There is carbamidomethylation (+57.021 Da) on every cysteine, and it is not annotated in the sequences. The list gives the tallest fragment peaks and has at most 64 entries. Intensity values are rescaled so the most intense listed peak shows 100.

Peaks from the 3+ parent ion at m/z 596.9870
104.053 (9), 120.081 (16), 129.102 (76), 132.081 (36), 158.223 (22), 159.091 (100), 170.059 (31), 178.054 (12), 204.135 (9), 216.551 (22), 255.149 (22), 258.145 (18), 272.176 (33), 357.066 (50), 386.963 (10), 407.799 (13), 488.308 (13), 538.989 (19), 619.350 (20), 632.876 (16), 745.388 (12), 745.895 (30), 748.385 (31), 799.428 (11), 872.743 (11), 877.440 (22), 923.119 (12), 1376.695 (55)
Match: WLIKEELEEMLVEK
Posterior probability: 99%
Alternatives: -
Modified residues: none
Mass error: +0.7 ppm
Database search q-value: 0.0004
Source protein: Small ribosomal subunit protein uS9m (MRPS9, P82933)
Species: Homo sapiens
Peak identities: 488.31 is y_4, 619.35 is y_5, 748.39 is y_6, 877.44 is y_7, 1376.70 is y_11, 745.39 is y_12++, 799.43 is b_6, 129.10 is y_1-H2O, 258.15 is y_2-H2O, 272.18 is a_2, 104.05 is M immonium, 159.09 is W immonium

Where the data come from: The origin of the sample is Homo sapiens. Recorded for this sample: strain: HEK293; material: nuclear extract; extract: biotinylated RNA oligonucleotide pull-down. The proteins underwent trypsin digestion. MS/MS acquired on Q Exactive. Charge deconvolution was applied to those fragments whose charge was readable.